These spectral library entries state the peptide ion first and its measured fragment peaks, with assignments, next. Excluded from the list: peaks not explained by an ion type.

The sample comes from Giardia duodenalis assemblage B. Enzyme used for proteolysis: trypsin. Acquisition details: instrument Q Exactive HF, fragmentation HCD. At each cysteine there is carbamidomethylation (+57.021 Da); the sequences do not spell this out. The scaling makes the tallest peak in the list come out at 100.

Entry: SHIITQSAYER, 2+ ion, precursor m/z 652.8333
[101.071, 3] = imm(Q) | [102.055, 4] = imm(E) | [110.072, 12] = imm(H) | [136.076, 12] = imm(Y) | [175.119, 19] = y1 |
[188.102, 5] = int. QS-CO | [197.104, 8] = a2 | [198.086, 3] = int. QS-H2O | [207.087, 4] = b2-H2O | [216.098, 8] = int. QS |
[223.154, 4] = int. HI-CO | [225.098, 100] = b2 | [230.113, 5] = int. TQ | [251.149, 4] = int. HI | [320.170, 4] = b3-H2O |
[338.182, 50] = b3 | [451.269, 6] = b4 | [625.293, 6] = y5 | [753.354, 6] = y6 | [854.402, 31] = y7 |
[967.484, 45] = y8 | [1080.568, 33] = y9
Certainty: very high

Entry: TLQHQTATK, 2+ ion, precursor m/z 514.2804
[74.061, 9] = a1 | [84.045, 18] = imm(Q-NH3) | [84.082, 60] = imm(K-NH3) | [86.097, 10] = imm(L/I) | [101.071, 46] = imm(Q) |
[110.072, 35] = imm(H) | [129.102, 79] = y1-H2O | [130.087, 28] = y1-NH3 | [147.113, 43] = y1 | [187.144, 100] = a2 |
[215.139, 17] = b2 | [248.160, 16] = y2 | [398.207, 10] = y7-H2O 2+ | [398.703, 21] = y7-NH3 2+ | [548.304, 9] = y5 |
[685.360, 32] = y6 | [813.410, 16] = y7
Certainty: very high

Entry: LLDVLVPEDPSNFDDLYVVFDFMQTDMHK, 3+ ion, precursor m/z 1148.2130
[284.172, 13] = y2 | [312.227, 16] = int. VLV | [328.186, 75] = int. LDV | [342.131, 27] = int. PED | [342.202, 78] = b3 |
[413.276, 35] = a4 | [415.212, 17] = y3 | [423.259, 10] = b4-H2O | [427.255, 48] = int. DVLV | [441.270, 100] = b4 |
[446.202, 7] = int. PSNF | [526.359, 22] = a5 | [530.242, 10] = y4 | [536.344, 8] = b5-H2O | [554.355, 67] = b5 |
[561.231, 17] = int. PSNFD | [625.425, 9] = a6 | [631.285, 16] = y5 | [640.257, 10] = int. PEDPSN | [653.423, 28] = b6 |
[676.257, 15] = int. PSNFDD | [759.344, 17] = y6 | [890.384, 18] = y7 | [1037.454, 31] = y8 | [1152.482, 26] = y9 |
[1216.538, 7] = y20-NH3 2+ | [1225.050, 25] = y20 2+ | [1282.555, 9] = y21 2+ | [1299.549, 58] = y10 | [1386.587, 7] = y23-H2O 2+ |
[1395.597, 35] = y23 2+ | [1396.094, 71] = y23 2+ iso1 | [1398.615, 58] = y11 | [1497.688, 37] = y12 | [1660.752, 26] = y13 |
[1773.845, 14] = y14 | [1888.878, 11] = y15 | [2003.882, 10] = y16
Certainty: very high

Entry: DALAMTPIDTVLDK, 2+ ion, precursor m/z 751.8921
[147.112, 7] = y1 | [157.134, 7] = int. AL-CO | [159.076, 14] = a2 | [183.149, 8] = int. PI-CO | [185.129, 10] = int. AL |
[187.071, 63] = b2 | [199.108, 7] = int. TP | [203.084, 5] = int. AM | [211.144, 7] = int. PI | [256.165, 5] = int. ALA |
[262.140, 8] = y2 | [272.161, 11] = a3 | [294.181, 7] = int. TPI-H2O | [300.155, 100] = b3 | [304.132, 5] = int. AMT |
[312.191, 7] = int. TPI | [326.170, 18] = int. PID | [371.192, 52] = b4 | [375.223, 10] = y3 | [427.219, 15] = int. TPID |
[450.754, 7] = y8 2+ | [474.294, 7] = y4 | [501.280, 5] = y9 2+ | [502.234, 6] = b5 | [526.291, 12] = int. PIDTV |
[575.344, 16] = y5 | [639.371, 9] = int. PIDTVL | [690.370, 13] = y6 | [900.502, 83] = y8 | [1001.552, 52] = y9 |
[1114.589, 9] = y10-H2O | [1132.593, 40] = y10 | [1185.626, 7] = y11-H2O | [1203.629, 33] = y11
Certainty: very high

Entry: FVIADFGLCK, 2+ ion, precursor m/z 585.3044
[84.081, 15] = imm(K-NH3) | [86.097, 100] = imm(L/I) | [120.081, 99] = imm(F) | [129.102, 36] = y1-H2O | [130.086, 9] = y1-NH3 |
[133.043, 4] = imm(C(cam)) | [147.113, 20] = y1 | [157.133, 7] = int. IA-CO | [185.129, 5] = int. IA | [219.149, 67] = a2 |
[247.144, 28] = b2 | [307.142, 19] = y2 | [462.234, 3] = y8 2+ | [477.248, 7] = y4 | [624.314, 15] = y5 |
[739.346, 11] = y6 | [810.383, 22] = y7 | [923.465, 25] = y8
Certainty: very high